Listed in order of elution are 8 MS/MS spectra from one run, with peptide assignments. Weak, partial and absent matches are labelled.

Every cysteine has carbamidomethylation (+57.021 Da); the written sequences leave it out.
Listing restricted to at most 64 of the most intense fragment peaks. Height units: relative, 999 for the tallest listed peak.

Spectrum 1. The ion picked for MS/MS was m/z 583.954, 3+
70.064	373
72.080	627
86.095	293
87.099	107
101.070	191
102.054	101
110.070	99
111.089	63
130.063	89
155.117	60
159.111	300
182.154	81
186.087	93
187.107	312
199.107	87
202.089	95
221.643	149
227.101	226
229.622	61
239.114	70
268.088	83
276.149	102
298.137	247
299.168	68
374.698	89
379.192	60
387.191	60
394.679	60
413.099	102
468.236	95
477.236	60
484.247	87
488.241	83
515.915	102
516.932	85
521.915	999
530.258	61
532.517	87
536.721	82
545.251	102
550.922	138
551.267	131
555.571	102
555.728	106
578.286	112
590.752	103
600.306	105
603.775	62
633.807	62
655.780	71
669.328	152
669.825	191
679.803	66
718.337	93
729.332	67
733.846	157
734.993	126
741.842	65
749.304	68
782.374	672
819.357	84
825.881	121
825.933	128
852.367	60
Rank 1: no confident match

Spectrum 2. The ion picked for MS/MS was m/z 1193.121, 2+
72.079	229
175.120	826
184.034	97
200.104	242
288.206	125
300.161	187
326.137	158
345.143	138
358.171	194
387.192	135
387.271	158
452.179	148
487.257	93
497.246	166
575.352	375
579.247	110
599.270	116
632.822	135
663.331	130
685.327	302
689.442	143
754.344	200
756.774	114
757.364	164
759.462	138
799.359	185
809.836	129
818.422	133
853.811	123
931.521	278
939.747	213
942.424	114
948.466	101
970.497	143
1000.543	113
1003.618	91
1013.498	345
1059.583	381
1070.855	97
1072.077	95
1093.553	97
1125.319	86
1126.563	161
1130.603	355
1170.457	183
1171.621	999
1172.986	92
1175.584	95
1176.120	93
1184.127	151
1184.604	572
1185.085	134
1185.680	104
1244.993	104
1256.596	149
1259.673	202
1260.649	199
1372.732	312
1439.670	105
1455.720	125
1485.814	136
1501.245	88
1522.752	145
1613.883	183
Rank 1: AQGEK(carb)QSQILEAQGDAISTVLR
Probability: 0.90
Chemical formula: C99H169N31O37; Matched intensity: 50%; Bond coverage: 15 of 21; Order taken from the database: A1-Q2, G3-E4, K5-Q6, G14-D15, A16-I17, S18-T19
Marked peaks:
72.079	229	Imm-V
175.120	826	y1
184.034	97	n/a
200.104	242	b2
288.206	125	y2
300.161	187	n/a
326.137	158	n/a
345.143	138	n/a
358.171	194	GEK(carb) internal
387.192	135	n/a
387.271	158	y3
452.179	148	n/a
487.257	93	n/a
497.246	166	n/a
575.352	375	y5
579.247	110	n/a
599.270	116	n/a
632.822	135	n/a
663.331	130	n/a
685.327	302	b6
689.442	143	n/a
754.344	200	b7-H2O
756.774	114	n/a
757.364	164	n/a
759.462	138	y7
799.359	185	n/a
809.836	129	n/a
818.422	133	n/a
853.811	123	n/a
931.521	278	y9
939.747	213	n/a
942.424	114	n/a
948.466	101	n/a
970.497	143	n/a
1000.543	113	y18^2
1003.618	91	n/a
1013.498	345	b9
1059.583	381	y10
1070.855	97	n/a
1072.077	95	n/a
1093.553	97	y20^2
1125.319	86	n/a
1126.563	161	b10
1130.603	355	y11
1170.457	183	n/a
1171.621	999	n/a
1172.986	92	n/a
1175.584	95	n/a
1176.120	93	n/a
1184.127	151	p-H2O^2
1184.604	572	p-NH3^2
1185.085	134	n/a
1185.680	104	n/a
1244.993	104	n/a
1256.596	149	n/a
1259.673	202	y12
1260.649	199	n/a
1372.732	312	y13
1439.670	105	n/a
1455.720	125	n/a
1485.814	136	y14
1501.245	88	n/a
1522.752	145	n/a
1613.883	183	y15

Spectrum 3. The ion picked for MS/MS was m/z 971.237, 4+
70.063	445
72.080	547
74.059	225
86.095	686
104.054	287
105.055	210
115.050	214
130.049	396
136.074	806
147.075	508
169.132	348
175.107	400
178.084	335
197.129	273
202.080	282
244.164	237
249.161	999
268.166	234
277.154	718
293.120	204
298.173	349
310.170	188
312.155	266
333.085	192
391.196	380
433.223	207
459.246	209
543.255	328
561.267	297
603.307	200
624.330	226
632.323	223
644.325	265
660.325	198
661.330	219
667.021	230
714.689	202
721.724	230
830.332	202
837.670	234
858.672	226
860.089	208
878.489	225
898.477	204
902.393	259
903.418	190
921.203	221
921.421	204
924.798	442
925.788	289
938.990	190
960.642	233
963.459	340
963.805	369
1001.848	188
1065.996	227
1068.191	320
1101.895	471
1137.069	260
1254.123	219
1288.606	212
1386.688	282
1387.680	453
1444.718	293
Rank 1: YINSTVTTLDPVAMTDEASN(deam)HVVTNIHQALVHYPK selected as M+2
Probability: 0.45
Next best: YINSTVTTLDPVAMTDEASNHVVTN(deam)IHQALVHYPK selected as M+2, 0.15
Marked peaks (top candidate):
70.063	445	Imm-P
72.080	547	Imm-V
74.059	225	y1^2
86.095	686	Imm-L/I
104.054	287	Imm-M
105.055	210	n/a
115.050	214	n/a
130.049	396	n/a
136.074	806	Imm-Y
147.075	508	n/a
169.132	348	PV-CO internal
175.107	400	n/a
178.084	335	n/a
197.129	273	PV internal
202.080	282	NS internal
244.164	237	y2
249.161	999	a2
268.166	234	PVA internal
277.154	718	b2
293.120	204	n/a
298.173	349	n/a
310.170	188	n/a
312.155	266	DPV internal
333.085	192	n/a
391.196	380	b3
433.223	207	n/a
459.246	209	n/a
543.255	328	n/a
561.267	297	b5-H2O
603.307	200	n/a
624.330	226	y16^3
632.323	223	n/a
644.325	265	n/a
660.325	198	b6-H2O
661.330	219	b6-NH3
667.021	230	n/a
714.689	202	n/a
721.724	230	n/a
830.332	202	n/a
837.670	234	n/a
858.672	226	n/a
860.089	208	n/a
878.489	225	y15^2
898.477	204	n/a
902.393	259	n/a
903.418	190	n/a
921.203	221	n/a
921.421	204	n/a
924.798	442	y25^3
925.788	289	n/a
938.990	190	n/a
960.642	233	n/a
963.459	340	n/a
963.805	369	n/a
1001.848	188	n/a
1065.996	227	n/a
1068.191	320	y29^3
1101.895	471	n/a
1137.069	260	y20^2
1254.123	219	n/a
1288.606	212	y23^2
1386.688	282	y25^2
1387.680	453	n/a
1444.718	293	n/a

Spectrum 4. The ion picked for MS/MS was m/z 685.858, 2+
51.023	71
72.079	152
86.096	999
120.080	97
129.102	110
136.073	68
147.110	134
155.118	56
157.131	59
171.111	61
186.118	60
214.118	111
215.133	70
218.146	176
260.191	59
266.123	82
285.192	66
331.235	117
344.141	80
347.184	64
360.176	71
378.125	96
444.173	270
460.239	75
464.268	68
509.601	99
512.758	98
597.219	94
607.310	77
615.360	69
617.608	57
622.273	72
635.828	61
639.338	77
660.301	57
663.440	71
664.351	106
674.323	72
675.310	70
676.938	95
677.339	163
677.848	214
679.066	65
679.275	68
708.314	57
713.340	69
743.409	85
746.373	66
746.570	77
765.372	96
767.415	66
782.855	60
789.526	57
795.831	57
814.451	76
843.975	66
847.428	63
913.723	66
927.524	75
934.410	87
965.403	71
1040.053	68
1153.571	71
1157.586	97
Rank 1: (carb)-GIDDLAQHFLAK
Probability: 0.80
Marked peaks:
51.023	71	n/a
72.079	152	n/a
86.096	999	Imm-L/I
120.080	97	Imm-F
129.102	110	y1-H2O
136.073	68	n/a
147.110	134	y1
155.118	56	n/a
157.131	59	n/a
171.111	61	n/a
186.118	60	n/a
214.118	111	b2
215.133	70	n/a
218.146	176	y2
260.191	59	n/a
266.123	82	QH internal
285.192	66	n/a
331.235	117	y3
344.141	80	IDD internal
347.184	64	n/a
360.176	71	n/a
378.125	96	n/a
444.173	270	b4
460.239	75	n/a
464.268	68	y8^2
509.601	99	n/a
512.758	98	n/a
597.219	94	n/a
607.310	77	n/a
615.360	69	y5
617.608	57	n/a
622.273	72	n/a
635.828	61	y11^2
639.338	77	n/a
660.301	57	n/a
663.440	71	n/a
664.351	106	n/a
674.323	72	n/a
675.310	70	n/a
676.938	95	n/a
677.339	163	p-NH3^2
677.848	214	n/a
679.066	65	n/a
679.275	68	n/a
708.314	57	n/a
713.340	69	n/a
743.409	85	y6
746.373	66	n/a
746.570	77	n/a
765.372	96	n/a
767.415	66	n/a
782.855	60	n/a
789.526	57	n/a
795.831	57	n/a
814.451	76	y7
843.975	66	n/a
847.428	63	n/a
913.723	66	n/a
927.524	75	y8
934.410	87	n/a
965.403	71	n/a
1040.053	68	n/a
1153.571	71	b10
1157.586	97	y10

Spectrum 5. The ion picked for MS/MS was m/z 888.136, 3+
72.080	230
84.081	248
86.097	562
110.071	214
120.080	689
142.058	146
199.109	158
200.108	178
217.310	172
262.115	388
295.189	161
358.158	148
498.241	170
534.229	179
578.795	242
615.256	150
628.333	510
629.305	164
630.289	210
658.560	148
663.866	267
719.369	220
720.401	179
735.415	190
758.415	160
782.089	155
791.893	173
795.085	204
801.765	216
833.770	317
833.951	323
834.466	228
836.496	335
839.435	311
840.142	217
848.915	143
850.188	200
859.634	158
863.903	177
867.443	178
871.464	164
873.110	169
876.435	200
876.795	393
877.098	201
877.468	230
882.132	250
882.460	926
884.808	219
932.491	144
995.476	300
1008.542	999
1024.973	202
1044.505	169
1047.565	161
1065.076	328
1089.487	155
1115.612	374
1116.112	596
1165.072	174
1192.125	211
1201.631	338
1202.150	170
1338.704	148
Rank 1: none found

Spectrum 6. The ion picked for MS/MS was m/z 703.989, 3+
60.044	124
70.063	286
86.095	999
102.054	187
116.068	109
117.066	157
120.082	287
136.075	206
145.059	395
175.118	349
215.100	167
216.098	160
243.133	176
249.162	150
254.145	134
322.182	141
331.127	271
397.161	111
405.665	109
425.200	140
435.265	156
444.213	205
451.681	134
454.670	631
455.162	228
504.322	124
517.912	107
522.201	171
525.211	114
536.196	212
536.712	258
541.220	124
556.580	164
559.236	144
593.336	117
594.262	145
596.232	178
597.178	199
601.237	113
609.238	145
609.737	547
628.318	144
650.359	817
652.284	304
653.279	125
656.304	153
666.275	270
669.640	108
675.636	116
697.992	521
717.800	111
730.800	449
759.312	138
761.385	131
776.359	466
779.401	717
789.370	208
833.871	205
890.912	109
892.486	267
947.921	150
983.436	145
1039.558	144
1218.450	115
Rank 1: SGADLDPVDYFIEGGTLFR, carrying a calcium ion in place of two protons (+37.947 Da) at an undetermined site
Probability: 0.90
Marked peaks:
60.044	124	a1
70.063	286	Imm-P
86.095	999	Imm-L/I
102.054	187	Imm-E
116.068	109	n/a
117.066	157	a2
120.082	287	Imm-F
136.075	206	Imm-Y
145.059	395	b2
175.118	349	y1
215.100	167	n/a
216.098	160	b3
243.133	176	IE internal
249.162	150	n/a
254.145	134	n/a
322.182	141	y2
331.127	271	b4
397.161	111	n/a
405.665	109	n/a
425.200	140	n/a
435.265	156	y3
444.213	205	b5
451.681	134	n/a
454.670	631	n/a
455.162	228	n/a
504.322	124	n/a
517.912	107	n/a
522.201	171	n/a
525.211	114	n/a
536.196	212	n/a
536.712	258	n/a
541.220	124	b6-H2O
556.580	164	n/a
559.236	144	b6
593.336	117	y5
594.262	145	n/a
596.232	178	n/a
597.178	199	n/a
601.237	113	n/a
609.238	145	n/a
609.737	547	n/a
628.318	144	n/a
650.359	817	y6
652.284	304	n/a
653.279	125	n/a
656.304	153	n/a
666.275	270	n/a
669.640	108	n/a
675.636	116	n/a
697.992	521	p-H2O^3
717.800	111	n/a
730.800	449	n/a
759.312	138	n/a
761.385	131	y7-H2O
776.359	466	y13^2
779.401	717	y7
789.370	208	n/a
833.871	205	y14^2
890.912	109	n/a
892.486	267	y8
947.921	150	y16^2
983.436	145	y17^2
1039.558	144	y9
1218.450	115	b11

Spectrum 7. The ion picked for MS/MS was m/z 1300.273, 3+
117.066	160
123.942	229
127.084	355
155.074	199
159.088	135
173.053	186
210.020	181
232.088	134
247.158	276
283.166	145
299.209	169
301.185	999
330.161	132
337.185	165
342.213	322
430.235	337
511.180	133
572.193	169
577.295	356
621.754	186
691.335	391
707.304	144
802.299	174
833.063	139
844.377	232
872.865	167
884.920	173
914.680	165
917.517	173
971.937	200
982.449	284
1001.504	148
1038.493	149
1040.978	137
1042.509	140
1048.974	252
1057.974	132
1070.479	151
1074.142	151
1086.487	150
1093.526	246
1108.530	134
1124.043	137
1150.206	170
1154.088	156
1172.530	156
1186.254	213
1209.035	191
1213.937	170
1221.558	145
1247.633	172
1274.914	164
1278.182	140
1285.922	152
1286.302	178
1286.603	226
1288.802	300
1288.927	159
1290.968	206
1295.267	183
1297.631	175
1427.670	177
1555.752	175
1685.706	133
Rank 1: GSHSPTLDFQNDTSGEVAK(carb)VTEQMYDTLINFEPGK
Probability: 0.30
Marked peaks:
117.066	160	a2
123.942	229	n/a
127.084	355	n/a
155.074	199	n/a
159.088	135	n/a
173.053	186	n/a
210.020	181	n/a
232.088	134	n/a
247.158	276	n/a
283.166	145	n/a
299.209	169	n/a
301.185	999	y3
330.161	132	TLD internal
337.185	165	n/a
342.213	322	VAK(carb) internal
430.235	337	y4
511.180	133	MYDT internal
572.193	169	n/a
577.295	356	y5
621.754	186	n/a
691.335	391	y6
707.304	144	n/a
802.299	174	n/a
833.063	139	n/a
844.377	232	n/a
872.865	167	n/a
884.920	173	y15-NH3^2
914.680	165	n/a
917.517	173	y8
971.937	200	n/a
982.449	284	n/a
1001.504	148	y9-NH3
1038.493	149	n/a
1040.978	137	n/a
1042.509	140	n/a
1048.974	252	b20-NH3^2
1057.974	132	n/a
1070.479	151	b10
1074.142	151	n/a
1086.487	150	n/a
1093.526	246	n/a
1108.530	134	n/a
1124.043	137	n/a
1150.206	170	n/a
1154.088	156	n/a
1172.530	156	b22^2
1186.254	213	n/a
1209.035	191	n/a
1213.937	170	n/a
1221.558	145	n/a
1247.633	172	n/a
1274.914	164	n/a
1278.182	140	n/a
1285.922	152	n/a
1286.302	178	n/a
1286.603	226	n/a
1288.802	300	n/a
1288.927	159	n/a
1290.968	206	n/a
1295.267	183	n/a
1297.631	175	n/a
1427.670	177	y12
1555.752	175	y13
1685.706	133	n/a

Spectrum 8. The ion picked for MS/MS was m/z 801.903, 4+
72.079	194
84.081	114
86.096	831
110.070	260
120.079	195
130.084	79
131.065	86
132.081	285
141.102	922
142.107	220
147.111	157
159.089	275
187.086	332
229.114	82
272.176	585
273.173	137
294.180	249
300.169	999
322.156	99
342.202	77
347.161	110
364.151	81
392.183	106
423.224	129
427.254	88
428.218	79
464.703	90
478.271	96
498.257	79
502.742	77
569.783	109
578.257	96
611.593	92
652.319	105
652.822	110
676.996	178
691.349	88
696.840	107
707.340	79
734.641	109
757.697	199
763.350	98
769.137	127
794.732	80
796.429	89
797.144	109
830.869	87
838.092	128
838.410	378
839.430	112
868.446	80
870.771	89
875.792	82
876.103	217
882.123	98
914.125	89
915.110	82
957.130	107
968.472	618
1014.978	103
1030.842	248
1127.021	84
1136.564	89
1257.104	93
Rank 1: LWYDLLEELGHTEAELIWERPADEFK selected as M+2
Probability: 0.75
Marked peaks:
72.079	194	n/a
84.081	114	Imm-K-NH3
86.096	831	Imm-L/I
110.070	260	Imm-H
120.079	195	Imm-F
130.084	79	y1-NH3
131.065	86	n/a
132.081	285	n/a
141.102	922	n/a
142.107	220	n/a
147.111	157	y1
159.089	275	Imm-W
187.086	332	n/a
229.114	82	n/a
272.176	585	a2
273.173	137	n/a
294.180	249	y2
300.169	999	b2
322.156	99	n/a
342.202	77	DLL internal
347.161	110	n/a
364.151	81	n/a
392.183	106	YDL internal
423.224	129	y3
427.254	88	AELI internal
428.218	79	n/a
464.703	90	n/a
478.271	96	n/a
498.257	79	n/a
502.742	77	n/a
569.783	109	n/a
578.257	96	b4
611.593	92	n/a
652.319	105	n/a
652.822	110	n/a
676.996	178	n/a
691.349	88	b5
696.840	107	n/a
707.340	79	n/a
734.641	109	n/a
757.697	199	n/a
763.350	98	n/a
769.137	127	n/a
794.732	80	n/a
796.429	89	n/a
797.144	109	p-NH3^4
830.869	87	n/a
838.092	128	y21^3
838.410	378	n/a
839.430	112	n/a
868.446	80	n/a
870.771	89	n/a
875.792	82	y22^3
876.103	217	n/a
882.123	98	n/a
914.125	89	y23^3
915.110	82	n/a
957.130	107	n/a
968.472	618	y24^3
1014.978	103	n/a
1030.842	248	n/a
1127.021	84	n/a
1136.564	89	n/a
1257.104	93	n/a

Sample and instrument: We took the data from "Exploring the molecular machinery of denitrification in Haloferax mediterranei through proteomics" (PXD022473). Species sampled: Haloferax mediterranei ATCC 33500. Conditions of this sample: strain: R-4 (ATCC 33500); material: membrane fraction (detergent micelles); genotype: wild type; treatment: anaerobic with 50 mM nitrate (denitrifying); time: 6 days anaerobic incubation; medium: 20% salt water with 0.5% yeast extract; extract: Triton X-100 solubilised membrane proteins; method: reversed-phase peptide LC, positive ESI QTOF, Auto MS/MS. Peptides were produced with trypsin as the protease. Fragmented by CID.